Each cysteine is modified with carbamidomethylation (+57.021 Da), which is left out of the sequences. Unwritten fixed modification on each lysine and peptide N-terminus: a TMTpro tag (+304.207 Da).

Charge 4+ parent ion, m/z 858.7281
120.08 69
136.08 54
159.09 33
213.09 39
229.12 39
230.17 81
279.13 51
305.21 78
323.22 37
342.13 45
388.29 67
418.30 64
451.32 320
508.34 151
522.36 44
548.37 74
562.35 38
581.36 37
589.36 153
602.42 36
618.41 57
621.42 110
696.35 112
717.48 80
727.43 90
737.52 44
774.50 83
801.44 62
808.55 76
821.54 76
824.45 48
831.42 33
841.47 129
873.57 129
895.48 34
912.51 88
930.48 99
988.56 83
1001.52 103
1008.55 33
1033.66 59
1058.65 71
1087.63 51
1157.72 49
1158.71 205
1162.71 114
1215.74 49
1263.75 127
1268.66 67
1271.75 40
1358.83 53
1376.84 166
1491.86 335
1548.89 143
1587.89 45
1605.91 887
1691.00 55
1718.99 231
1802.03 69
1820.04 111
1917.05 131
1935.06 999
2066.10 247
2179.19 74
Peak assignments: 451.32 -> y1 | 727.43 -> y3 | 841.47 -> y4 | 912.51 -> y5 | 737.52 -> b1 | 808.55 -> b2 | 1033.66 -> b4 | 1162.71 -> b5 | 1263.75 -> b6 | 1376.84 -> b7 | 1491.86 -> b8 | 1548.89 -> b9 | 1605.91 -> b10 | 1718.99 -> b11 | 1820.04 -> b12 | 1935.06 -> b13 | 2066.10 -> b14 | 2179.19 -> b15 | 562.35 -> y2-H2O | 824.45 -> y4-NH3 | 895.48 -> y5-NH3 | 1358.83 -> b7-H2O | 1587.89 -> b10-H2O | 1802.03 -> b12-H2O | 1917.05 -> b13-H2O | 1691.00 -> a11 | 229.12 -> int. LN(+0.98) | 120.08 -> F immonium | 305.21 -> tag ion
Assignment: KAPQETLN(+0.98)GGITDMLVELANFEK
Estimated confidence: firm, 99%
Could also be: n/a
PTMs: deamidation on N8
Chemical formula: C134[13C]21H254N30[15N]6O47S
Monoisotopic mass: 3430.8839 Da
Share of listed intensity explained: 66%
Bond coverage: 18 of 22
From protein: DNA polymerase beta (Polb, Q8K409)
Residues: 5-27
Stretches of unproven order: P3-Q4, V16-L18, F21-E22

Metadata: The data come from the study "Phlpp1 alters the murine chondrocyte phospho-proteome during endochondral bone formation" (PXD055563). Sample source (organism): Mus musculus. Conditions of this sample: material: chondrocytes; extract: total protein (unenriched); fraction: 10. Enzyme: trypsin. Data acquired on Orbitrap Fusion Lumos.